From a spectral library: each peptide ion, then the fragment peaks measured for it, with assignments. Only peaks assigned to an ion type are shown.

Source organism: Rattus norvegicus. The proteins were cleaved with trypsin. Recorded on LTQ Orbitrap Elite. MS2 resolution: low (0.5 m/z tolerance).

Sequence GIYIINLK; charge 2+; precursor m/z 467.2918
136.14 3 Imm-Y
143.08 12 a2
171.13 18 b2
334.27 21 b3
374.27 10 y3
375.29 2 y3+i
382.39 13 y6^2
419.36 6 a4
447.35 23 b4
448.37 4 b4+i
458.53 4 precursor-H2O^2
487.37 45 y4
488.42 10 y4+i
560.37 10 b5
561.49 3 b5+i
600.47 31 y5
601.47 10 y5+i
763.53 100 y6
764.51 43 y6+i
Match confidence: firm, 99%